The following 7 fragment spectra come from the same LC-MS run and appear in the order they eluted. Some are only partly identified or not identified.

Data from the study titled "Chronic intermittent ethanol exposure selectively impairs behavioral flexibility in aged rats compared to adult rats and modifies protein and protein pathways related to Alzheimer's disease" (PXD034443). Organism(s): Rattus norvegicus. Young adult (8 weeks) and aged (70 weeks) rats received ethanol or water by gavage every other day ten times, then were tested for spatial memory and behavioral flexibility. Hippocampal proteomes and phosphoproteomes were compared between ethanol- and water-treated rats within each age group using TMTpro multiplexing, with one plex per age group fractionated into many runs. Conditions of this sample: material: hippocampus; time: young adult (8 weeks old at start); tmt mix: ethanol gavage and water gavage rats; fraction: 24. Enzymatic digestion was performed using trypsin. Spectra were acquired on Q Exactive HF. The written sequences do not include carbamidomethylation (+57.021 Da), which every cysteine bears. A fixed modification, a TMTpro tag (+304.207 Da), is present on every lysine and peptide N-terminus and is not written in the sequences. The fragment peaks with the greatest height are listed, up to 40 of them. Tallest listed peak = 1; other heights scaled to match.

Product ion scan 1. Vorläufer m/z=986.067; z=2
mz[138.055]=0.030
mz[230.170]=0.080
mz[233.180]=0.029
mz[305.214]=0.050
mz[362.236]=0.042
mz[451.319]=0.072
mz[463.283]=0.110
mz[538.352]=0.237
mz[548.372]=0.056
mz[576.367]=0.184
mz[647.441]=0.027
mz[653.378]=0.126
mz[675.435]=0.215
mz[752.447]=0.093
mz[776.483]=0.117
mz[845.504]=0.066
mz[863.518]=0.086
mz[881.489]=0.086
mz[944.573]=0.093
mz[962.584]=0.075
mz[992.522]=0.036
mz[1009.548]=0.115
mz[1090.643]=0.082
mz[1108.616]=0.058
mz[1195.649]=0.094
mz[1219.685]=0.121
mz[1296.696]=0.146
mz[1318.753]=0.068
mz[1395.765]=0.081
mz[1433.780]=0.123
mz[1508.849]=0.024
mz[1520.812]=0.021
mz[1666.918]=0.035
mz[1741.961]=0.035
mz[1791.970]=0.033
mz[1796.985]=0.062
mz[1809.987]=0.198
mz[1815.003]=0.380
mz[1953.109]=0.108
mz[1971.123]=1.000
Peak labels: 451.319: y1, 538.352: y2, 653.378: y3, 752.447: y4, 881.489: y5, 1009.548: y6, 1108.616: y7, 1195.649: y8, 1296.696: y9, 1395.765: y10, 1508.849: y11, 362.236: b1, 463.283: b2, 576.367: b3, 675.435: b4, 776.483: b5, 863.518: b6, 962.584: b7, 1090.643: b8, 1219.685: b9, 1318.753: b10, 1433.780: b11, 1520.812: b12, 992.522: y6-NH3, 845.504: b6-H2O, 944.573: b7-H2O, 548.372: a3, 647.441: a4, 1971.123: parent, 305.214: tag ion
Leading candidate: GTIVTSVQEVDSK (very strong)
Backbone bonds with an ion: 12 of 12
Source protein: Basigin (Bsg, P26453)
Residues whose order the peaks leave open: none

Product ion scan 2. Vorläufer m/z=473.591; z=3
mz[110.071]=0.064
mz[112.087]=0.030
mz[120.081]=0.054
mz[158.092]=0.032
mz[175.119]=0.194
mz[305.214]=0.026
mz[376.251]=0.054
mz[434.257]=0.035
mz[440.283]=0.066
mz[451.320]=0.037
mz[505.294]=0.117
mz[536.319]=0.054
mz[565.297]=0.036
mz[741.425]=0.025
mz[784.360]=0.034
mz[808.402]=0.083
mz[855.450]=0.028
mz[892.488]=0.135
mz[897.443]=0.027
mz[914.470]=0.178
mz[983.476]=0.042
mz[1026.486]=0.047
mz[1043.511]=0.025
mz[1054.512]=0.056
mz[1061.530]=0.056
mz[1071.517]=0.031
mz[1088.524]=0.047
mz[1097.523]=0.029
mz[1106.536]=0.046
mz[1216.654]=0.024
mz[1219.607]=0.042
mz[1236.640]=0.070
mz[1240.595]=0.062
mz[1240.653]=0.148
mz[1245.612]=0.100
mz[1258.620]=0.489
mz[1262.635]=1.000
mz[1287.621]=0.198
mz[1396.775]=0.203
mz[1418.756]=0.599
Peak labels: 175.119: y1, 536.319: y4, 914.470: y7, 1043.511: y8, 376.251: b1, 505.294: b2, 158.092: y1-NH3, 784.360: y6-NH3, 897.443: y7-NH3, 1026.486: y8-NH3, 1418.756: parent, 112.087: Imm-R-NH3, 120.081: Imm-F, 305.214: tag ion
Leading candidate: AELNEFLTR + a sodium ion in place of a proton (+21.982 Da) (site open) (strong)

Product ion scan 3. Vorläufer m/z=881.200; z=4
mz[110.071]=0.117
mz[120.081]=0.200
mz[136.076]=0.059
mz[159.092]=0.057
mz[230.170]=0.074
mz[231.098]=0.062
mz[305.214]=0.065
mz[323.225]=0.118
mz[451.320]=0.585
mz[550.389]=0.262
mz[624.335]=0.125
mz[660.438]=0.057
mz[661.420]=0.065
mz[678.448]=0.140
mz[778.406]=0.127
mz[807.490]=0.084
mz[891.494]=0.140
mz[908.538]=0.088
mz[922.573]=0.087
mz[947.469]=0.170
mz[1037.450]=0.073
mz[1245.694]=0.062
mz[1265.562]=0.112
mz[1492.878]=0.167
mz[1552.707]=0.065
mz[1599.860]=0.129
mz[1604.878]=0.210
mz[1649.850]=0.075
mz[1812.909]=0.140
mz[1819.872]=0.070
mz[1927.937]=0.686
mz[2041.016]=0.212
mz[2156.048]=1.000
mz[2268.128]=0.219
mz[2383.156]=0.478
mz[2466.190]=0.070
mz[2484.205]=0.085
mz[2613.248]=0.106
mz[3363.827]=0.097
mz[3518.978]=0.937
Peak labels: 451.320: y1, 550.389: y2, 678.448: y3, 807.490: y4, 908.538: y5, 624.335: b3, 778.406: b5, 891.494: b6, 1245.694: b9, 1649.850: b12, 1812.909: b13, 1927.937: b14, 2041.016: b15, 2156.048: b16, 660.438: y3-H2O, 661.420: y3-NH3, 231.098: internal TE, 120.081: Imm-F, 136.076: Imm-Y, 305.214: tag ion
Leading candidate: STMPGLPTRPCFYDIDLDTETEQVK (very strong)
Backbone bonds with an ion: 14 of 24
Source protein: Monofunctional C1-tetrahydrofolate synthase, mitochondrial (Mthfd1l, B2GUZ3)
Residues whose order the peaks leave open: S1-M3, P4-G5, P7-R9, P10-F12, L17-E20

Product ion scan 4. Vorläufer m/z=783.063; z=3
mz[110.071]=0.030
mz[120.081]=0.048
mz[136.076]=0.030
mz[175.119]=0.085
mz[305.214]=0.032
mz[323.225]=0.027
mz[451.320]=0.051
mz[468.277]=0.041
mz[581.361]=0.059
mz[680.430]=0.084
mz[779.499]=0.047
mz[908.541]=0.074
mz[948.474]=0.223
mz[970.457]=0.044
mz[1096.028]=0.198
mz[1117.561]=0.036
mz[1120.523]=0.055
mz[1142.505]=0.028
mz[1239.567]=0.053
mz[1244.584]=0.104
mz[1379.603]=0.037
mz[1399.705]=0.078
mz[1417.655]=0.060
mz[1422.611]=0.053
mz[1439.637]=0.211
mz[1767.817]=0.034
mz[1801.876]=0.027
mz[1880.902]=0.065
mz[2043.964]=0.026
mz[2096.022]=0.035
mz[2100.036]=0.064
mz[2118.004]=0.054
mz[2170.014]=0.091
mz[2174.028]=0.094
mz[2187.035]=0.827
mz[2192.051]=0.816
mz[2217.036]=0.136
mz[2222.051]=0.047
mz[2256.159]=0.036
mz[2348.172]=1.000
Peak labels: 175.119: y1, 948.474: y8, 1120.523: y10, 1439.637: y13, 468.277: b1, 581.361: b2, 680.430: b3, 779.499: b4, 908.541: b5, 1399.705: b10, 1422.611: y13-NH3, 136.076: Imm-Y, 305.214: tag ion
Leading candidate: YLVVEPAEGDGALCLVCR with a sodium ion in place of a proton (+21.982 Da); the site is not settled (weak)

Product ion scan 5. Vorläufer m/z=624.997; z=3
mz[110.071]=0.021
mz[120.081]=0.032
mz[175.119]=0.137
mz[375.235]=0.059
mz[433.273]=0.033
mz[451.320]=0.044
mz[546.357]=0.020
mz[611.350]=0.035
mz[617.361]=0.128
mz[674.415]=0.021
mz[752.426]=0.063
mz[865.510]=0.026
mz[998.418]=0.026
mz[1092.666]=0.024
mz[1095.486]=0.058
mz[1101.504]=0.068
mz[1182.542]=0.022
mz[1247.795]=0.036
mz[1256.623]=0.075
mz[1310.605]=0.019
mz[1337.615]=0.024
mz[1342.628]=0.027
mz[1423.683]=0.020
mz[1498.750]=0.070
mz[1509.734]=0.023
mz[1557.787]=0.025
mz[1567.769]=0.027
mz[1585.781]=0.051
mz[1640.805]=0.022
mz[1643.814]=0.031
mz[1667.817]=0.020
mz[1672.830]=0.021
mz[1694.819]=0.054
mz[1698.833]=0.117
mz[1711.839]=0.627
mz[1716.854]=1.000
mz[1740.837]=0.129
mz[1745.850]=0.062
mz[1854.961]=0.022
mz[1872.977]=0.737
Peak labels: 175.119: y1, 375.235: y3, 617.361: y5, 433.273: b1, 546.357: b2, 674.415: b3, 1256.623: b8, 1498.750: b10, 1585.781: b11, 998.418: y8-NH3, 1182.542: y10-NH3, 1310.605: y11-NH3, 1423.683: y12-NH3, 1567.769: b11-H2O, 1557.787: a11, 1872.977: parent
Leading candidate: QLQALTCDLESLR with a sodium ion in place of a proton (+21.982 Da) (unlocalised) (strong)
Source protein: Glial fibrillary acidic protein (Gfap, P47819)

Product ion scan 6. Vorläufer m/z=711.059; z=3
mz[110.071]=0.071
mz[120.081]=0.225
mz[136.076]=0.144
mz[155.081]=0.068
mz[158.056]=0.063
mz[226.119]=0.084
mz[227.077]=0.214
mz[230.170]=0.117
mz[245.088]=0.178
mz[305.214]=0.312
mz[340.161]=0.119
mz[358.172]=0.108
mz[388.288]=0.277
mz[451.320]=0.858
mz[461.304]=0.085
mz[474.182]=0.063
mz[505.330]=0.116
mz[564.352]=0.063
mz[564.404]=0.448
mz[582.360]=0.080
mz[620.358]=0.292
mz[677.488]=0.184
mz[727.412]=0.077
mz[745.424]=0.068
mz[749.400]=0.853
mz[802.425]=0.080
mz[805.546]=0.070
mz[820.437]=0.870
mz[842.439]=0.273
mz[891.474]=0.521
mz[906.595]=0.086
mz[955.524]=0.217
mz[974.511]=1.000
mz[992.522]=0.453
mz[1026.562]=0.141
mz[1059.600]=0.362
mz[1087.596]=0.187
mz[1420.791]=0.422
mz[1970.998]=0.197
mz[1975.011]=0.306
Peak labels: 451.320: y1, 582.360: y2, 745.424: y3, 842.439: y4, 955.524: y5, 1026.562: y6, 505.330: b2, 620.358: b3, 749.400: b4, 820.437: b5, 891.474: b6, 992.522: b7, 564.352: y2-H2O, 727.412: y3-H2O, 802.425: b5-H2O, 974.511: b7-H2O, 1087.596: b8-H2O, 136.076: Imm-Y, 305.214: tag ion
Leading candidate: TVDEAATLALD(-18.01)YMK (strong)
Backbone bonds with an ion: 12 of 13
Source protein: Isoaspartyl peptidase/L-asparaginase (Asrgl1, Q8VI04)
Residues whose order the peaks leave open: T1-V2

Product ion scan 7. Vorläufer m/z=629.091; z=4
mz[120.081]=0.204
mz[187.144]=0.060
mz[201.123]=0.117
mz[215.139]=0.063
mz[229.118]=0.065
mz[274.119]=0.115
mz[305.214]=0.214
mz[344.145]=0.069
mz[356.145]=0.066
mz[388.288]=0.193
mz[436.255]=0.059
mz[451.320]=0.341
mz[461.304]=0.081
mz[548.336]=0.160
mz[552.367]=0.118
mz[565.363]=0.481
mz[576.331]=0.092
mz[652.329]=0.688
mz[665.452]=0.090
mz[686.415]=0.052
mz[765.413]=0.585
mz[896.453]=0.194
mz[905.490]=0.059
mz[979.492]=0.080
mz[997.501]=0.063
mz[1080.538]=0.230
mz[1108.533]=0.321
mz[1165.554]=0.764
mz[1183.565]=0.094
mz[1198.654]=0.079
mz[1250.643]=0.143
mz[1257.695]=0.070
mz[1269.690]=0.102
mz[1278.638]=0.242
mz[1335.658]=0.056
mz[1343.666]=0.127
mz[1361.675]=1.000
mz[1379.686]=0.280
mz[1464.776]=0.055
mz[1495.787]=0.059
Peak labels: none
Leading candidate: unassigned